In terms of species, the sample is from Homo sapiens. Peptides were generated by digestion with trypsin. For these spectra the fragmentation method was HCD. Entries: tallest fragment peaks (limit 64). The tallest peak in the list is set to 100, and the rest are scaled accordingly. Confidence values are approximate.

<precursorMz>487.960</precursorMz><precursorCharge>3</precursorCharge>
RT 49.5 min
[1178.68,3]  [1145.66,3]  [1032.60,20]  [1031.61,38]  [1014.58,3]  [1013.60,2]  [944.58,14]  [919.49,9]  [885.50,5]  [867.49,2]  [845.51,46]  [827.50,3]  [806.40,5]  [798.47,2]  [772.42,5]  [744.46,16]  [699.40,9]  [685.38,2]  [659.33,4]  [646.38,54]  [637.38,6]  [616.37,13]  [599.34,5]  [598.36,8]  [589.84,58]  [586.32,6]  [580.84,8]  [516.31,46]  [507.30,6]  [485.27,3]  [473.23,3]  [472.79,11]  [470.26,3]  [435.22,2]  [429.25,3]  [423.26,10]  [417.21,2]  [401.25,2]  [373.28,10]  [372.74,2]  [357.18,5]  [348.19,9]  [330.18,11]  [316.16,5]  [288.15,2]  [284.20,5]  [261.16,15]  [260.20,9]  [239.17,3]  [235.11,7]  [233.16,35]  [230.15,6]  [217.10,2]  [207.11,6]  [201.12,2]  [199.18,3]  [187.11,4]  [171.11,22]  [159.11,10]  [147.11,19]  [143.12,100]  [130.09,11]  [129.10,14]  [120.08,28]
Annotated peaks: 147.11 y(1) | 260.20 y(2) | 373.28 y(3) | 616.37 y(5) | 744.46 y(6) | 372.74 y(6)++ | 845.51 y(7) | 423.26 y(7)++ | 944.58 y(8) | 472.79 y(8)++ | 1031.61 y(9) | 516.31 y(9)++ | 1178.68 y(10) | 589.84 y(10)++ | 646.38 y(11)++ | 171.11 b(2) | 284.20 b(3) | 129.10 y(1)-H2O | 130.09 y(1)-NH3 | 598.36 y(5)-H2O | 827.50 y(7)-H2O | 1013.60 y(9)-H2O | 1014.58 y(9)-NH3 | 507.30 y(9)-H2O++ | 580.84 y(10)-H2O++ | 637.38 y(11)-H2O++ | 143.12 a(2) | 159.11 int. SV-CO | 187.11 int. SV | 201.12 int. VT | 207.11 int. FS-CO | 217.10 int. FS-H2O | 230.15 int. TK | 233.16 int. LF-CO | 235.11 int. FS | 261.16 int. LF | 330.18 int. LFS-H2O | 348.19 int. LFS | 357.18 int. QDL | 435.22 int. FSVT | 470.26 int. QDLL | 473.23 int. TKQD | 485.27 int. KQDL | 120.08 immonium F
Peptide: GLLFSVTKQDLLK
Estimated confidence: 99%
Modified residues: none; Theoretical neutral mass: 1460.8603 Da; Backbone bonds with an ion: 10 of 12; From protein: SEC14-like protein 3 (SEC14L3, Q9UDX4); Residues: 110-122; Precursor neutral mass: 1460.858 Da; Order not shown by the fragments: G1-L2, Q9-D10